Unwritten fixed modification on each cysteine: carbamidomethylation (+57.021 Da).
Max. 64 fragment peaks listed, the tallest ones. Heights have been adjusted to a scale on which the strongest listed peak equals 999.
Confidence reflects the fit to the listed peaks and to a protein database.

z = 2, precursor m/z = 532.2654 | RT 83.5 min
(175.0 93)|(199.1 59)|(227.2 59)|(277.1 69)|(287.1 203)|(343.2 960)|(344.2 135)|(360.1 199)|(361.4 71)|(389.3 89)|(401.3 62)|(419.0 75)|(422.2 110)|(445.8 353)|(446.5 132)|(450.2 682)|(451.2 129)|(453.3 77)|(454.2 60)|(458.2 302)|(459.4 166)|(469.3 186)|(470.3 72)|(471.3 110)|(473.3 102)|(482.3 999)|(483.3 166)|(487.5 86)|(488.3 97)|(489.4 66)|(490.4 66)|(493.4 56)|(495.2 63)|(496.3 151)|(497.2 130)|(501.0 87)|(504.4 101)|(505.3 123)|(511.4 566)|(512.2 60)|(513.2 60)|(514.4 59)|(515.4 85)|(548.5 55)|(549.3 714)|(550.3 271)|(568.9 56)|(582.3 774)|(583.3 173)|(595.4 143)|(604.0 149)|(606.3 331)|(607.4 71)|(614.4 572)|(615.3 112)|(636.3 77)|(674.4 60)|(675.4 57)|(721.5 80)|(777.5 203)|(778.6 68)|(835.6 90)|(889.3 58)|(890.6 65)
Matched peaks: 175.0 [y1] | 343.2 [y3] | 458.2 [y4] | 614.4 [y6] | 777.5 [y7] | 389.3 [y7(2+)] | 445.8 [y8(2+)] | 287.1 [b2] | 450.2 [b3] | 549.3 [b4] | 606.3 [b5] | 889.3 [b8] | 422.2 [a3] | 451.2 [b3 13C] | 550.3 [b4 13C] | 607.4 [b5 13C] | 615.3 [y6 13C] | 778.6 [y7 13C]
Possible identities: {"[Acetyl]-MLYVGDPAR": "99%"}
Mods: acetylation on the N-terminus
Formula: C47H74N12O14S
Calculated monoisotopic mass: 1062.5168 Da
Error: -0.5 ppm
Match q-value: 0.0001
Protein match: Isoform dN-Alpha of Tumor protein p73 (TP73, O15350-8)
Residues: 1-9
Protein's organism: Homo sapiens
Residues whose order the peaks leave open: P7-A8

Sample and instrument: The sample originates from Homo sapiens. Experimental condition: strain: 38HK (HPV38 E6/E7-transformed keratinocytes); material: nuclear protein extract; extract: tandem affinity purification (IgG then calmodulin). Protease for the digest: trypsin. Setup: LTQ Orbitrap Elite, CID. MS2 resolution: low (0.5 m/z tolerance).